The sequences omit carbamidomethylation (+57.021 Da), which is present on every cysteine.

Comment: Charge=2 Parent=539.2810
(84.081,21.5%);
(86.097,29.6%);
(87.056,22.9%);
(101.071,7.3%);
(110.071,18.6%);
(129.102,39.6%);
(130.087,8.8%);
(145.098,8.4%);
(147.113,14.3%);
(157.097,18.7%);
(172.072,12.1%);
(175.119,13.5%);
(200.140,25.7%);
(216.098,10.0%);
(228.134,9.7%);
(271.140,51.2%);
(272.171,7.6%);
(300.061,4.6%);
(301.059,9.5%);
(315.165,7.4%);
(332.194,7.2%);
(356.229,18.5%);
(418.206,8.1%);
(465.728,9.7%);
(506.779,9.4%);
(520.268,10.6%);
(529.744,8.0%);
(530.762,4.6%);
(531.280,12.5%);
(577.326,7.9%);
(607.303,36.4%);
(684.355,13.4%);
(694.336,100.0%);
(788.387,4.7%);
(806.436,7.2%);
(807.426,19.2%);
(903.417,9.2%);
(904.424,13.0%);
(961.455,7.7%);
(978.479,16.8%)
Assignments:
147.113: y1+
332.194: y3+
520.268: y5+
607.303: y6+
694.336: y7+
807.426: y8+
978.479: y10+
157.097: b2+
271.140: b3+
130.087: y1-NH3+
200.140: y2-H2O+
315.165: y3-NH3+
904.424: y9-NH3+
961.455: y10-NH3+
129.102: a2+
530.762: p-NH3++
172.072: GN internal
216.098: TN internal
228.134: NL internal
84.081: imm(K-NH3)
86.097: imm(L/I)
87.056: imm(N)
Likeliest peptide: VGNLSSSTNAK, firm
Chemical formula: C43H76N14O18; Calculated mass: 1076.5462 Da; Matched intensity: 73%; Bond coverage: 8 of 10; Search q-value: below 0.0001; From protein: B3/B4 tRNA-binding domain-containing protein (100122893, A0A7M7G709); Location: 244-254; Precursor neutral mass: 1076.547 Da; Stretches of unproven order: S7-T8, N9-A10

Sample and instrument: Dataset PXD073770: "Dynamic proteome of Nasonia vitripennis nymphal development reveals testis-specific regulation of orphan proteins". Taxonomy: Nasonia vitripennis. Enzyme used for proteolysis: trypsin. Run on Q Exactive HF.